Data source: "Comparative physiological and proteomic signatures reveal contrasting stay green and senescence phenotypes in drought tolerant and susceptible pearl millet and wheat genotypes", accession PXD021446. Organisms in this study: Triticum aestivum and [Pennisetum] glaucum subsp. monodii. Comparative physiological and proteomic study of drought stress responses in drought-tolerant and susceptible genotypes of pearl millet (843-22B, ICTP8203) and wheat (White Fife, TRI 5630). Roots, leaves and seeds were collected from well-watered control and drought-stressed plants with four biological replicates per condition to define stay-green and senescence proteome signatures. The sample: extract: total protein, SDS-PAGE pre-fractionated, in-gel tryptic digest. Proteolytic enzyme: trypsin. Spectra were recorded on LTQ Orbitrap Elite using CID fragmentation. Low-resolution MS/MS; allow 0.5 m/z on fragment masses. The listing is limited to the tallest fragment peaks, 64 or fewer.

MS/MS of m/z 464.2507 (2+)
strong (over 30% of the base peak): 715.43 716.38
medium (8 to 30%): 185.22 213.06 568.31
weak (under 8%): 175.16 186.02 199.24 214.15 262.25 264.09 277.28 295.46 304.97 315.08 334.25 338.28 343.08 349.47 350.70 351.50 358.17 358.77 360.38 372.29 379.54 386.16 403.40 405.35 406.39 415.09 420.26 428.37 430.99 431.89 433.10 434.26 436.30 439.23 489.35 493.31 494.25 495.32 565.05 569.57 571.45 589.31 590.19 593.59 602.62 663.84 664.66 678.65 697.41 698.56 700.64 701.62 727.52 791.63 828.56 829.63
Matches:
#1 VIFETYR (confident, 99%)
PTMs: none
Formula: C44H66N10O12
Calculated monoisotopic mass: 926.4862 Da
Precursor error: +0.7 ppm
Cleavages seen: 4 of 6
Measured neutral mass: 926.487 Da
Fragment ions: [(185.22, "a2"), (213.06, "b2"), (360.38, "b3"), (439.23, "y3"), (568.31, "y4"), (697.41, "y5-H2O"), (698.56, "y5-H2O iso1"), (715.43, "y5"), (716.38, "y5 iso1"), (828.56, "y6"), (829.63, "y6 iso1")]